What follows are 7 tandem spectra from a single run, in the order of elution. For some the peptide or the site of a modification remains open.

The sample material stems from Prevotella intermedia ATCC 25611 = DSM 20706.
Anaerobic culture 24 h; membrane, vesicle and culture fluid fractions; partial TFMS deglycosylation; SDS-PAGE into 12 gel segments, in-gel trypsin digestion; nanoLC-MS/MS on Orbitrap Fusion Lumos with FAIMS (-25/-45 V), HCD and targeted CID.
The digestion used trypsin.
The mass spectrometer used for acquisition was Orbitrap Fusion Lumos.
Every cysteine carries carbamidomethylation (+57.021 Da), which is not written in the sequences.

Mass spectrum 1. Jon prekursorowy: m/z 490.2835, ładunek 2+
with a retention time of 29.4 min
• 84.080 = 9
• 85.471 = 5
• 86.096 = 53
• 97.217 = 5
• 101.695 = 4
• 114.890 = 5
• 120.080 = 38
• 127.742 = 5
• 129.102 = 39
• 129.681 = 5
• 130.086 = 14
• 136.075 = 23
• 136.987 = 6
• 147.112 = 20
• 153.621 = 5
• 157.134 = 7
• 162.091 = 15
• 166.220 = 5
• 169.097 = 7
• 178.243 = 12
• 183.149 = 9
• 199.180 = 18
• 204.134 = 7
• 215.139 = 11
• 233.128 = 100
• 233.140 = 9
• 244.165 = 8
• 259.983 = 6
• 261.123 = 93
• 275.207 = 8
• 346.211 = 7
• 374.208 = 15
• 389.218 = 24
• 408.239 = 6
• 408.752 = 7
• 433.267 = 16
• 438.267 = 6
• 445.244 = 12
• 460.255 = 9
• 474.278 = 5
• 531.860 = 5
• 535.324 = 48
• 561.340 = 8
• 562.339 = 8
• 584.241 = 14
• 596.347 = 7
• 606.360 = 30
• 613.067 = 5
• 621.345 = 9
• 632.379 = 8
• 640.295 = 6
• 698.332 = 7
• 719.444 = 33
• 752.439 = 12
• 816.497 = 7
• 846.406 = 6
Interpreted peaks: none
Leading candidate: not identified

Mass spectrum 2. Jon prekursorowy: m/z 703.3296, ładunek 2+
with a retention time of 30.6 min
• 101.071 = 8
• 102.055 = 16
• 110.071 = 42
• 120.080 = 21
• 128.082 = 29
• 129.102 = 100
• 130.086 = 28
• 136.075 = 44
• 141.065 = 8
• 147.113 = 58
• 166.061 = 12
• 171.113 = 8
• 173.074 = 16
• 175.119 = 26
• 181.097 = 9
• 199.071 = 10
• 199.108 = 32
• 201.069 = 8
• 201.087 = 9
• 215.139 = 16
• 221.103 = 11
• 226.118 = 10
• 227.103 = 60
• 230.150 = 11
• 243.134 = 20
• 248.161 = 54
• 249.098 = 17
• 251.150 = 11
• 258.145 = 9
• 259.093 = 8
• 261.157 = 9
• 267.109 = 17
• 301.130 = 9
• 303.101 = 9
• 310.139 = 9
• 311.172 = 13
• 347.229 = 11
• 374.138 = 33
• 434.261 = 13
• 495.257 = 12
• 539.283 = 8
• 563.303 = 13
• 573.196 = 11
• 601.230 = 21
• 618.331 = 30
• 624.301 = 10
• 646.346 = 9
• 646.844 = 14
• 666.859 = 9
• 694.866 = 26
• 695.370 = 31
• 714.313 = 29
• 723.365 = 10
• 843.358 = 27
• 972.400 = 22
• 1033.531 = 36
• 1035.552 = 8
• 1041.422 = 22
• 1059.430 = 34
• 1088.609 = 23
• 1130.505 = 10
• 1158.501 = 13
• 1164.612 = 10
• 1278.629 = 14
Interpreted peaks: imm(E) 102.06, y1-H2O 129.10, y1-NH3 130.09, y1 147.11, y2-H2O 230.15, y2 248.16, y3 347.23, y4 434.26, y5 563.30, b5 601.23, b6 714.31, b7 843.36, b8 972.40, b9-H2O 1041.42, b9 1059.43, a10 1130.51, b10 1158.50
Leading candidate: M(+15.99)VNEE(-18.01)LEESVTK
ID confidence: 0.40
Close rivals: M(+15.99)VNE(-18.01)ELEESVTK - 0.35; M(+15.99)VNEELE(-18.01)ESVTK - 0.10
Same sequence; the site is what is uncertain.

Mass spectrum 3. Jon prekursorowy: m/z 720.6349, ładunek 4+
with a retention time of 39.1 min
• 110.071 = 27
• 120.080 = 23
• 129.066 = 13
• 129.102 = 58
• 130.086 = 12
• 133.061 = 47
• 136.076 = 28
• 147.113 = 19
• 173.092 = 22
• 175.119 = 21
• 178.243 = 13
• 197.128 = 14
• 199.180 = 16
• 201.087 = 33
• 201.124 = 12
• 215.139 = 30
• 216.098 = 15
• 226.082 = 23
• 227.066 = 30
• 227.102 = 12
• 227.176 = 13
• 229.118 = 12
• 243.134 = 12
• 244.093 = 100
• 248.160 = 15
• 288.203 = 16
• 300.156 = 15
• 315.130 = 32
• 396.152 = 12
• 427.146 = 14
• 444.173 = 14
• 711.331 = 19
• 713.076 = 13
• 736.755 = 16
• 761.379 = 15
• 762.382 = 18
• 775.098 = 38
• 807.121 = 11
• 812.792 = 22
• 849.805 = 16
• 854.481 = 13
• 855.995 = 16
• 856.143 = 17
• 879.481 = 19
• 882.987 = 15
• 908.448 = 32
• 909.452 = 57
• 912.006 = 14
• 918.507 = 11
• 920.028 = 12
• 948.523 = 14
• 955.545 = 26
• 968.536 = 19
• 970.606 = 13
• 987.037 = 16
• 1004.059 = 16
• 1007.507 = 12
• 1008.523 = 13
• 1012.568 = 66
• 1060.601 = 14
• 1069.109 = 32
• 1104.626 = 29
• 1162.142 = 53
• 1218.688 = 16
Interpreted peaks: y1-H2O 129.10, y1-NH3 130.09, y1 147.11, AE-CO internal 173.09, IT-H2O internal 197.13, AE internal 201.09, ID-CO internal 201.12, IT internal 215.14, a2 216.10, b2-H2O 226.08, b2-NH3 227.07, PE internal 227.10, ID internal 229.12, EI internal 243.13, b2 244.09, y2 248.16, IDA internal 300.16, b3 315.13, b4-NH3 427.15, b4 444.17, y18+++ 713.08, y19+++ 736.76, y20+++ 775.10, y21+++ 812.79, y14++ 856.00, y23+++ 879.48, y15++ 920.03, y16++ 955.55, y8 970.61, y17-NH3++ 1004.06, y17++ 1012.57, y18-NH3++ 1060.60, y18++ 1069.11, y19++ 1104.63, y20++ 1162.14, y21++ 1218.69
Leading candidate: DQAEIDALNAQINELRN(+0.98)RKPEVITK
ID confidence: 0.55
Close rivals: DQAEIDALNAQIN(+0.98)ELRNRKPEVITK - 0.35
Same sequence; the site is what is uncertain.

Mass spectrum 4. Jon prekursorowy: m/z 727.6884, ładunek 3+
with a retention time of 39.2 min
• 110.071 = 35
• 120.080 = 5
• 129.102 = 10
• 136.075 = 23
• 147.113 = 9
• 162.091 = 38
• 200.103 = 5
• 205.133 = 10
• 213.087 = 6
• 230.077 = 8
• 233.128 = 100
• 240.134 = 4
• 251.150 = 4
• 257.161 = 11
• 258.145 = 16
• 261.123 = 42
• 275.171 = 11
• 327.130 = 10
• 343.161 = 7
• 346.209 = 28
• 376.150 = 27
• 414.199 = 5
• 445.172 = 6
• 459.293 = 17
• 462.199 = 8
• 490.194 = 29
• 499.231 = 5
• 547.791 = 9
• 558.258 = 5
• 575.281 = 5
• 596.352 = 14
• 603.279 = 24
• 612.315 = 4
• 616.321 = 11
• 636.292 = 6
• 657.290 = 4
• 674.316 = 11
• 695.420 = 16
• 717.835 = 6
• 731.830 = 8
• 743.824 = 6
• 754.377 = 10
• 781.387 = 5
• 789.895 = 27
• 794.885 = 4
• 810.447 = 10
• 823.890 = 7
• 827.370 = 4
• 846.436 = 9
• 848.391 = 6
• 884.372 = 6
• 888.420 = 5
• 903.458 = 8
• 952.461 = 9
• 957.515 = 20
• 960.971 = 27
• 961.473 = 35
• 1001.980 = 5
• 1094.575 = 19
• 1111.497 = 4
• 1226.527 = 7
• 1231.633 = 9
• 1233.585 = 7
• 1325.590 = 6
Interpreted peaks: imm(H) 110.07, imm(F) 120.08, y1-H2O 129.10, imm(Y) 136.08, y1 147.11, a1 162.09, AQ internal 200.10, DN internal 230.08, a2 233.13, HL internal 251.15, y2-H2O 257.16, y2-NH3 258.15, b2 261.12, y2 275.17, DNL internal 343.16, y3 346.21, b3 376.15, ADNL internal 414.20, y4 459.29, a4 462.20, b4 490.19, HFDV internal 499.23, y9++ 547.79, a5 575.28, y5 596.35, b5 603.28, y10++ 616.32, b6-NH3 657.29, b6 674.32, y6 695.42, b12++ 743.82, y12++ 754.38, y13-NH3++ 781.39, y13++ 789.90, y7 810.45, y14++ 846.44, y15++ 903.46, y16-NH3++ 952.46, y8 957.52, y16++ 960.97, y16++ isotope 961.47, y9 1094.58, y10 1231.63
Leading candidate: (+26.02)-YADNLAFEHHFDVHLAQK
ID confidence: 0.85

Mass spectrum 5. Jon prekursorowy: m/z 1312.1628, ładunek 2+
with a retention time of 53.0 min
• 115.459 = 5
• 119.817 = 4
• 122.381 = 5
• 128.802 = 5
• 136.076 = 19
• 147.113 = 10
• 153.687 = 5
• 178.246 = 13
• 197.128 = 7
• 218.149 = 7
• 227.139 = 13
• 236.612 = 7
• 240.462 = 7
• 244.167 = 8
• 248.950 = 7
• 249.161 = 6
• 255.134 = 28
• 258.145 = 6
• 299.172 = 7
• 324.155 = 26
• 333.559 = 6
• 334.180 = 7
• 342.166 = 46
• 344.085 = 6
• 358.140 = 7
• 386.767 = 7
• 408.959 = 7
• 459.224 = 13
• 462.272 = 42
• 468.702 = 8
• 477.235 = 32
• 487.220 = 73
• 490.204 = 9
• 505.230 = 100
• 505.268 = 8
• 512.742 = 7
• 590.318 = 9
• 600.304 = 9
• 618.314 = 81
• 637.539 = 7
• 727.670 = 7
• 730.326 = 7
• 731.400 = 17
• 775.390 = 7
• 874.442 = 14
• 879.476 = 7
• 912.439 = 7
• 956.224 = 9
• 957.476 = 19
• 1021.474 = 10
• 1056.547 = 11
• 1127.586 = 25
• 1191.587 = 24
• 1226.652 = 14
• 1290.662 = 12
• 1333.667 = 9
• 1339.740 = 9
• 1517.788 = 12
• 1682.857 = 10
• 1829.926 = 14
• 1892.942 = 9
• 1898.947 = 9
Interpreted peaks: imm(Y) 136.08, y1 147.11, y2 218.15, a2 227.14, b2 255.13, b3-H2O 324.16, b3 342.17, y4 462.27, a4 477.24, b4-H2O 487.22, FNNN internal 490.20, b4 505.23, a5 590.32, b5-H2O 600.30, b5 618.31, b6 731.40, y8 874.44, y9-CH4SO 957.48, y9 1021.47, y10-CH4SO 1056.55, y11-CH4SO 1127.59, y11 1191.59, y12-CH4SO 1226.65, y12 1290.66, b11 1333.67, y13-CH4SO 1339.74, y14 1517.79, y17 1892.94
Leading candidate: (+26.02)-VESYLLFNNNLVAVM(+15.99)SSTHPFAK
ID confidence: 0.90

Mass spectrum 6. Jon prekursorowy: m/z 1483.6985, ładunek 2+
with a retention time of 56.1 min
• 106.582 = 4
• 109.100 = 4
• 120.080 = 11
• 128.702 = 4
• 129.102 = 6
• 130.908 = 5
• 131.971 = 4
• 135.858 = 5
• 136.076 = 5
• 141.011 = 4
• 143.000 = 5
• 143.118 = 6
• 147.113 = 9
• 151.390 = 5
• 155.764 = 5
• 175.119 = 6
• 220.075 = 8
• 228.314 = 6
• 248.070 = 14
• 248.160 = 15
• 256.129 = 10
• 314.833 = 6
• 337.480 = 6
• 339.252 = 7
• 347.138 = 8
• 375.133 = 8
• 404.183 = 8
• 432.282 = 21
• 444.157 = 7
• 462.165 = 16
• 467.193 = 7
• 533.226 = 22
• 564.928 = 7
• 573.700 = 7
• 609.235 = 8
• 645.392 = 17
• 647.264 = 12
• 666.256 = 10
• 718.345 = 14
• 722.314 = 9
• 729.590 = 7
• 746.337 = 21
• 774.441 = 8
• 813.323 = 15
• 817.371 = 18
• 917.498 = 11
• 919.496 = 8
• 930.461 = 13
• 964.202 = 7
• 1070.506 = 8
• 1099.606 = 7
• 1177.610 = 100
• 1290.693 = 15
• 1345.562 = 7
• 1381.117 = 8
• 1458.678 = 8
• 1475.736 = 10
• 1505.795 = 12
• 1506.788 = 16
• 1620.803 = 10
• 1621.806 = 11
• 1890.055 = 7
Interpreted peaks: imm(F) 120.08, y1-H2O 129.10, imm(Y) 136.08, y1 147.11, a2 220.08, b2 248.07, y2 248.16, b3 347.14, CVD internal 375.13, PYE(+14.02) internal 404.18, y4 432.28, b4-H2O 444.16, b4 462.17, DFGF internal 467.19, PYE(+14.02)E internal 533.23, b5 609.24, y6 645.39, PYE(+14.02)EN internal 647.26, b6 666.26, PYE(+14.02)ENV internal 746.34, y7 774.44, b7 813.32, y8 917.50, y10 1177.61, y11 1290.69, y14 1505.80, y14 isotope 1506.79, y15 1620.80, y15 isotope 1621.81
Leading candidate: SCVDFGFSSVM(+15.99)IDGSALPYE(+14.02)ENVALTK
ID confidence: 0.85
Close rivals: SCVDFGFSSVM(+15.99)IDGSALPYEE(+14.02)NVALTK - 0.05
Same sequence; the site is what is uncertain.
Molecular formula: C130H200N30O45S2

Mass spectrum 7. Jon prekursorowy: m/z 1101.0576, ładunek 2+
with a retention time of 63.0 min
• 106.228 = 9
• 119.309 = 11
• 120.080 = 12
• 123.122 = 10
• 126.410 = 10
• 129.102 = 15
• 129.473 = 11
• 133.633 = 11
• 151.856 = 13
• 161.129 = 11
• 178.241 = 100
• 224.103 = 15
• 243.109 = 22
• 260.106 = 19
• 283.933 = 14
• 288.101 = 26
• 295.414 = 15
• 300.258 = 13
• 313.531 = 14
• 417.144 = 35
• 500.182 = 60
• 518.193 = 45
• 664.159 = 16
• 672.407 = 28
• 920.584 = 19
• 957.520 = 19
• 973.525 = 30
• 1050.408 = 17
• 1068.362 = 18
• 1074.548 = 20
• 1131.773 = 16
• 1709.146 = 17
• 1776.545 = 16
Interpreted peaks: y1-H2O 129.10, a2 260.11, b2 288.10, b3 417.14, b4-H2O 500.18, b4 518.19, y6 672.41, y18++ 957.52, y9 973.53
Leading candidate: (+42.01)-MNETLQEGVALATEINNALK
ID confidence: 0.40